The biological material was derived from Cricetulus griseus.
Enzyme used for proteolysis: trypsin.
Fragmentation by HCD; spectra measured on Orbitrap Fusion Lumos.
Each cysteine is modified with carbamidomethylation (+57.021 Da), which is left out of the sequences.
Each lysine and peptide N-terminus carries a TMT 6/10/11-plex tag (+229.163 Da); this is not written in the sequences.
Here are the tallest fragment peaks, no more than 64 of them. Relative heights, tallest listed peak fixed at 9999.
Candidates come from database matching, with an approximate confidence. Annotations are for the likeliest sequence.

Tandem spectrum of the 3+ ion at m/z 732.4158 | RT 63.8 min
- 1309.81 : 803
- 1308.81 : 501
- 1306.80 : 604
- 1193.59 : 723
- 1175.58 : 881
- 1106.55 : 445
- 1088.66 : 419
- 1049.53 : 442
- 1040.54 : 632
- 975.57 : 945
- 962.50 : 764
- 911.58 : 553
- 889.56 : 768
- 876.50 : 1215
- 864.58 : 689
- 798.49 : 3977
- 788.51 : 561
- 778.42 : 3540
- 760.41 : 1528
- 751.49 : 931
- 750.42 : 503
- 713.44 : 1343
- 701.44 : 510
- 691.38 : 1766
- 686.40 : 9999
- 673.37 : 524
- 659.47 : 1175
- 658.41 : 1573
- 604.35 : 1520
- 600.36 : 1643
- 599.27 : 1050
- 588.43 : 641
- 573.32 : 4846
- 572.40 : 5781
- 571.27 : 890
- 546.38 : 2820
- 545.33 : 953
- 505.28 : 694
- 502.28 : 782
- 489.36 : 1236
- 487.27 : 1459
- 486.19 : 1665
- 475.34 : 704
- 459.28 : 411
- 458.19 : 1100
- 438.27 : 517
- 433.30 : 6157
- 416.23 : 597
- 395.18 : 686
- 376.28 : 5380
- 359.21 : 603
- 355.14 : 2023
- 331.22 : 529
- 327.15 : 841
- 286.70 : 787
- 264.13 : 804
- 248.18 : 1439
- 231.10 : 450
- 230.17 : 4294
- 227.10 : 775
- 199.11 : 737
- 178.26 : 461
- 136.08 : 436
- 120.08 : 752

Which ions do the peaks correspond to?
y1 376.28 | y2 475.34 | y3 572.40 | y3 2+ 286.70 | y4 701.44 | y5 798.49 | y6 911.58 | b3 502.28 | b4 573.32 | b5 686.40 | b8 1040.54 | a4 545.33 | a5 658.41 | int PPC 355.14 | int PPCM 486.19 | int PPCMI 599.27 | tag ion 230.17

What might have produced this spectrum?
GQSAIPPCMILPEPVK (confident, 99%)